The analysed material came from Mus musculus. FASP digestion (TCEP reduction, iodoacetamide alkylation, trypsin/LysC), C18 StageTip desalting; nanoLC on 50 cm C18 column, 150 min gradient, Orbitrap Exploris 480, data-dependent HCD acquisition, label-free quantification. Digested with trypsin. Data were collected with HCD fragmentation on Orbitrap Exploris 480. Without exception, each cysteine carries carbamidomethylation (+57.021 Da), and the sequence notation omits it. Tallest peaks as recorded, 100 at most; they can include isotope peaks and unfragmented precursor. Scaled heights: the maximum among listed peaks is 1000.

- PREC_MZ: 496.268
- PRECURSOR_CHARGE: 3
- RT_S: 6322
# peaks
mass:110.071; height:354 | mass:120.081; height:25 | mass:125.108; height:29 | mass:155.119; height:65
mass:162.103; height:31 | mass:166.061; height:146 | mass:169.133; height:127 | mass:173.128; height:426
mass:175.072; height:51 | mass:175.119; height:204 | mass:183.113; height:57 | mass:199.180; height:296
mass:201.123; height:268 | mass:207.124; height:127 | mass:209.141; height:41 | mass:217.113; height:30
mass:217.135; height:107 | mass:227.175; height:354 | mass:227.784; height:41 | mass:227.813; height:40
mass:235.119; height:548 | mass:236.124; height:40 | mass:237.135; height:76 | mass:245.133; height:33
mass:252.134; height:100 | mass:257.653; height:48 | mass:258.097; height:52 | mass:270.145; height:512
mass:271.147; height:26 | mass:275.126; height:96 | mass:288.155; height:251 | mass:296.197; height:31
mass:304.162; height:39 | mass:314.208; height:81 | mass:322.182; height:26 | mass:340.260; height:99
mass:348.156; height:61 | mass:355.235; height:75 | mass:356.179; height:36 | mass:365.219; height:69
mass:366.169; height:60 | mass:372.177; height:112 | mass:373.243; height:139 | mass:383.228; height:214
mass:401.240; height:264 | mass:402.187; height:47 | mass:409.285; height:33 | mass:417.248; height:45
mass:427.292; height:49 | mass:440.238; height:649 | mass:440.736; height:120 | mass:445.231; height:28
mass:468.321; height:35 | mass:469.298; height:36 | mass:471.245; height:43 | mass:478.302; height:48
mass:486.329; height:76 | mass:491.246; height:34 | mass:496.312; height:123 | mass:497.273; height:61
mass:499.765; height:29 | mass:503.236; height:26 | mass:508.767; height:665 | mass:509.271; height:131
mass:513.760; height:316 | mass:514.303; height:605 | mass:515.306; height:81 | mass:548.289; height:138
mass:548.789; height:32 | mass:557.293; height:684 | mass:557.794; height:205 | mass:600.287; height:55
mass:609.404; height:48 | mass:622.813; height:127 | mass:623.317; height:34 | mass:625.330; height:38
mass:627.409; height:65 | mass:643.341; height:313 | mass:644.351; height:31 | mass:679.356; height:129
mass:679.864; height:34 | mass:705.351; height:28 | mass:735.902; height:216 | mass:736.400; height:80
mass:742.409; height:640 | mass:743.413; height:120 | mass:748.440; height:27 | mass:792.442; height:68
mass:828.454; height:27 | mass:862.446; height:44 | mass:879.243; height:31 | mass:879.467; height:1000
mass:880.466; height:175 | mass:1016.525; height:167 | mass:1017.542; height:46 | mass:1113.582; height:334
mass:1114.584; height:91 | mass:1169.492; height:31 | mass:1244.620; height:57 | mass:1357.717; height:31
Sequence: ILM[Oxidation]PHHVEPLER (confidence 99%)
Chemical formula: C66H107N19O18S
Theoretical neutral mass: 1485.7762 Da
Intensity explained: 61%
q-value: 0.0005
Protein: Serpin H1 (Serpinh1, P19324)
Taxon: Mus musculus
Peak annotations: 175.119 y1+, 304.162 y2+, 417.248 y3+, 514.303 y4+, 257.653 y4++, 643.341 y5+, 742.409 y6+, 879.467 y7+, 440.238 y7++, 1016.525 y8+, 508.767 y8++, 1113.582 y9+, 557.293 y9++, 227.175 b2+, 625.330 y5-H2O+, 862.446 y7-NH3+, 499.765 y8-H2O++, 548.289 y9-H2O++, 199.180 a2+, 207.124 int PH-CO, 209.141 int HV-CO, 235.119 int PH, 237.135 int HV, 275.126 int HH, 372.177 int PHH, 471.245 int PHHV, 503.236 int HHVE, 600.287 int PHHVE, 110.071 immonium H, 236.124 int PH isotope, 440.736 y7++ isotope, 509.271 y8++ isotope, 515.306 y4+ isotope, 548.789 y9-H2O++ isotope, 557.794 y9++ isotope, 743.413 y6+ isotope, 880.466 y7+ isotope, 1114.584 y9+ isotope